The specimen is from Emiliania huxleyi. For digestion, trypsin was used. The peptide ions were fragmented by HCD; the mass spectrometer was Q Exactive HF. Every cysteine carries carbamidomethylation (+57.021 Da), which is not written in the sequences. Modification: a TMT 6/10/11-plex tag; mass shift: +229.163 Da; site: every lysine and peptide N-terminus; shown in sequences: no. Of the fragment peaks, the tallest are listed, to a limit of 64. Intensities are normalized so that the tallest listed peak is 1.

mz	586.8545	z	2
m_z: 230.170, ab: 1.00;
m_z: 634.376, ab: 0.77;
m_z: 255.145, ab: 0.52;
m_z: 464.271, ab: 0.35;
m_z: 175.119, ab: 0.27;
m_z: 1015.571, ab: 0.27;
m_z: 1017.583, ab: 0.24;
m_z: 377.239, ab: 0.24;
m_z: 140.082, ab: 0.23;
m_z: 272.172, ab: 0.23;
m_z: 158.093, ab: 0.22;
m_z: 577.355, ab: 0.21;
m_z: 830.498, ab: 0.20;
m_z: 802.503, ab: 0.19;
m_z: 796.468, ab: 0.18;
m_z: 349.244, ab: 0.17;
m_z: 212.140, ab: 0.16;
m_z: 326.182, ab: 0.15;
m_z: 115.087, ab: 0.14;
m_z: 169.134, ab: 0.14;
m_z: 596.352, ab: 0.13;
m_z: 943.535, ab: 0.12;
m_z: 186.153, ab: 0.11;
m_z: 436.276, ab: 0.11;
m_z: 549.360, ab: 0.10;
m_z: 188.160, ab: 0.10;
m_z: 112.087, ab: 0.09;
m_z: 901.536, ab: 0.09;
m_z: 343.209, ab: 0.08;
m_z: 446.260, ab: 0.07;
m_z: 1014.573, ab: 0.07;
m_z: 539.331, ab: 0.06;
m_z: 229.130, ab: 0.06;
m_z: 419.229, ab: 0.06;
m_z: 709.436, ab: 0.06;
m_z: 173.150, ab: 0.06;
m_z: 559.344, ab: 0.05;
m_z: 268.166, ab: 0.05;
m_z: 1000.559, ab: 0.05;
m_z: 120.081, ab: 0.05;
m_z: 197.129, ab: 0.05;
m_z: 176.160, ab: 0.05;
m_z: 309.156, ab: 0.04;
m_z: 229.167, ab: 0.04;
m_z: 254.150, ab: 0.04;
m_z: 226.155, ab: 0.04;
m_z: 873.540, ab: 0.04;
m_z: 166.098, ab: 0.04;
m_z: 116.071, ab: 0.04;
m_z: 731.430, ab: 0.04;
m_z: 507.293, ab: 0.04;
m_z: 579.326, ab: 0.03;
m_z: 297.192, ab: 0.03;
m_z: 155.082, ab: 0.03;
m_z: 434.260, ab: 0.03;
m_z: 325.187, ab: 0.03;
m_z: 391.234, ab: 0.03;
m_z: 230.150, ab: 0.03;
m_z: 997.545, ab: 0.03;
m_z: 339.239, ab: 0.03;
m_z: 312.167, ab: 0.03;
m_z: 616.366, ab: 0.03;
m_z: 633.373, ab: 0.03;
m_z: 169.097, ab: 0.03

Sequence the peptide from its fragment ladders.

For the precursor at m/z 586.8545 in charge state 2+, the neutral mass is 1171.694 Da.

y series, read from the C-terminus, starting from water plus a proton (19.018):
y1 175.119: +156.101 = R
y2 272.172: +97.053 = P
y3 343.209: +71.037 = A
y5 539.331: +196.122 = possibly P + V
y6 596.352: +57.021 = G
y7 709.436: +113.084 = L/I
y8 796.468: +87.032 = S
MH+ - last y ion: 376.23 = F with the terminal +229.16

In the b series, reading runs from the N-terminus and begins at a proton (1.007):
b1 377.239: +376.232 = F with the terminal +229.16
b2 464.271: +87.032 = S
b3 577.355: +113.084 = L/I
b4 634.376: +57.021 = G
b5 731.430: +97.054 = P
b6 830.498: +99.068 = V
b7 901.536: +71.038 = A
Going from the last b ion to the whole peptide (MH+ minus water): 253.16 = possibly P + R

The matching sequence is FSLGPVAPR, which has a calculated mass of 1171.692 Da. The mass differences alone cannot distinguish L from I.

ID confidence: confident
Peaks accounted for: imm R-NH3 at 112.087 | imm F at 120.081 | int(GP) at 155.082 | y1-NH3 at 158.093 | int(AP) at 169.097 | int(PV-CO) at 169.134 | y1 at 175.119 | int(PV) at 197.129 | tag ion at 230.170 | int(GPV) at 254.150 | y2-NH3 at 255.145 | int(LGP) at 268.166 | y2 at 272.172 | int(GPVA) at 325.187 | y3-NH3 at 326.182 | y3 at 343.209 | a1 at 349.244 | b1 at 377.239 | a2 at 436.276 | b2-H2O at 446.260 | b2 at 464.271 | y5 at 539.331 | a3 at 549.360 | b3-H2O at 559.344 | b3 at 577.355 | y6-NH3 at 579.326 | y6 at 596.352 | b4-H2O at 616.366 | b4 at 634.376 | y7 at 709.436 | b5 at 731.430 | y8 at 796.468 | a6 at 802.503 | b6 at 830.498 | a7 at 873.540 | b7 at 901.536